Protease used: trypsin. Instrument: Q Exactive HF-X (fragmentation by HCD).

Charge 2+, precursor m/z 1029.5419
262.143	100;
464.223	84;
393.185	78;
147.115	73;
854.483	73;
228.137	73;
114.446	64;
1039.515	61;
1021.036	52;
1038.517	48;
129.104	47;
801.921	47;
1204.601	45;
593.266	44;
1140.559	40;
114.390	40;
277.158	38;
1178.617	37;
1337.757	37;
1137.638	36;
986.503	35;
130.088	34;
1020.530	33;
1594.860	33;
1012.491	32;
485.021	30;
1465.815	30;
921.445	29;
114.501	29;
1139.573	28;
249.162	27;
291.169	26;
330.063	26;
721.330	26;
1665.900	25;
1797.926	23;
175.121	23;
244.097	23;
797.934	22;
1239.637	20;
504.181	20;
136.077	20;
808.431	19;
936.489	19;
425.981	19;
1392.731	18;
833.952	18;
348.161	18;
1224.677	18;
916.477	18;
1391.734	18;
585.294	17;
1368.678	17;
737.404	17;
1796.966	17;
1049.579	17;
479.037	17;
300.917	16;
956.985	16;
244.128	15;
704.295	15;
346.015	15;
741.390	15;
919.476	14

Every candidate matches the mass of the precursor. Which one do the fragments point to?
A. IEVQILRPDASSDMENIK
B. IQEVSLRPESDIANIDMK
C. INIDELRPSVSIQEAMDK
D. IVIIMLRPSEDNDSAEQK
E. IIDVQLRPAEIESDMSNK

Final answer: C, INIDELRPSVSIQEAMDK. How many b and y ions does each candidate match? 1 for A, 3 for B, 20 for C, 1 for D and 2 for E.

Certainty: near certain
Peak assignments: 262.143 -> y2; 464.223 -> y4; 393.185 -> y3; 147.115 -> y1; 854.483 -> b7; 228.137 -> b2; 1021.036 -> p-NH3 2+; 129.104 -> y1-H2O; 801.921 -> y14 2+; 1204.601 -> y11; 593.266 -> y5; 1337.757 -> b12; 1137.638 -> b10; 130.088 -> y1-NH3; 1020.530 -> p-H2O 2+; 1594.860 -> b14; 1465.815 -> b13; 921.445 -> y8; 721.330 -> y6; 1665.900 -> b15; 797.934 -> b14 2+; 1224.677 -> b11; 585.294 -> b5; 737.404 -> y13 2+; 704.295 -> y6-NH3